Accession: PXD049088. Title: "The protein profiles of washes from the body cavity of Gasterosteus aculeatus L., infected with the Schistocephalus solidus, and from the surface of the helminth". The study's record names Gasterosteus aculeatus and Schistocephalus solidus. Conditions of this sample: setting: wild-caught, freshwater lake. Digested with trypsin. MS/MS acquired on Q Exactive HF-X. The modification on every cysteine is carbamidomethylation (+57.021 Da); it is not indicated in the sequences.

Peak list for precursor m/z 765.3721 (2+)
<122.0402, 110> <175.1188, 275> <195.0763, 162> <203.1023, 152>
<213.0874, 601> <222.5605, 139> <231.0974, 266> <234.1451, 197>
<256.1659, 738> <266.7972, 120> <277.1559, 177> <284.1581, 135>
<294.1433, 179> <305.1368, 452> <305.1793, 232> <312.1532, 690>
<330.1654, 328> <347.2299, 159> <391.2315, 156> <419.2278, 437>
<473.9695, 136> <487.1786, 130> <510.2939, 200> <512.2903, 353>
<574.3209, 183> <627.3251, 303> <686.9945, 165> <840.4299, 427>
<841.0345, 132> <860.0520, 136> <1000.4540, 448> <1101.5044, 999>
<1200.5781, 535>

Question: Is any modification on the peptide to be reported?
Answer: No modifications to list.

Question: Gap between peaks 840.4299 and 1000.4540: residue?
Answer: The gap equals 160.0241 and corresponds to cysteine (C) with carbamidomethylation, which has a residue mass of 160.0306.

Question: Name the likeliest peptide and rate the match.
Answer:
1. ETVVTCNVDTVHR | 99%

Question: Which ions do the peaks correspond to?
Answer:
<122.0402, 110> [n/a] <175.1188, 275> [y1] <195.0763, 162> [n/a] <203.1023, 152> [a2]
<213.0874, 601> [b2-H2O] <222.5605, 139> [n/a] <231.0974, 266> [b2] <234.1451, 197> [n/a]
<256.1659, 738> [n/a] <266.7972, 120> [n/a] <277.1559, 177> [n/a] <284.1581, 135> [n/a]
<294.1433, 179> [n/a] <305.1368, 452> [n/a] <305.1793, 232> [n/a] <312.1532, 690> [b3-H2O]
<330.1654, 328> [b3] <347.2299, 159> [n/a] <391.2315, 156> [n/a] <419.2278, 437> [n/a]
<473.9695, 136> [n/a] <487.1786, 130> [n/a] <510.2939, 200> [n/a] <512.2903, 353> [y4]
<574.3209, 183> [n/a] <627.3251, 303> [y5] <686.9945, 165> [n/a] <840.4299, 427> [y7]
<841.0345, 132> [n/a] <860.0520, 136> [n/a] <1000.4540, 448> [y8] <1101.5044, 999> [y9]
<1200.5781, 535> [y10]

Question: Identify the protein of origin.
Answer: SUEL-type lectin domain-containing protein (G3NPV0, Gasterosteus aculeatus), residues 24 to 36.